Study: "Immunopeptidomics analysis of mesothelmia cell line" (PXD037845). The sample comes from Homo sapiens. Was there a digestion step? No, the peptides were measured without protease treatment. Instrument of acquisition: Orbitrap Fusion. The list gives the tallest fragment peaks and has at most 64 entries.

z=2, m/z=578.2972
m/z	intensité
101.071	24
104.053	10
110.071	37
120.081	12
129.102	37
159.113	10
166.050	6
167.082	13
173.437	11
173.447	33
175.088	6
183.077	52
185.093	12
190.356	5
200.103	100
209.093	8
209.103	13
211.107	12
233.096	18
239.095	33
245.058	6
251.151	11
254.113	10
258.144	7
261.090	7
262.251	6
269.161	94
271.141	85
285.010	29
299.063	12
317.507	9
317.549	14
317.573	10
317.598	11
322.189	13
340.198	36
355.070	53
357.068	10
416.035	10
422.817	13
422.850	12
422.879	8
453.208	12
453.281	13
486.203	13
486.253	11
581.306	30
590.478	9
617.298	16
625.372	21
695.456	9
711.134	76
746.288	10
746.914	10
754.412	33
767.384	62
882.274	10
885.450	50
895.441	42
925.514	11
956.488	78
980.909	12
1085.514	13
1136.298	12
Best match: AQAMETALAHL
Estimated probability: 99%
Modifications: none; Chemical formula: C49H82N14O16S; Theoretical neutral mass: 1154.5754 Da; Error: +3.9 ppm; Intensity explained: 48%; Precursor neutral mass: 1154.580 Da; Order not fixed by the main ion series: A1-Q2, T6-A7, H10-L11
Fragment ions:
101.071	Imm-Q
104.053	Imm-M
110.071	Imm-H
183.077	b2-NH3+
200.103	b2+
209.103	internal-AH
233.096	internal-ME-CO
251.151	y2-H2O+
254.113	b3-NH3+
261.090	internal-ME
269.161	y2+
271.141	b3+
322.189	y3-H2O+
340.198	y3+
453.281	y4+
625.372	y6+
754.412	y7+
885.450	y8+
956.488	y9+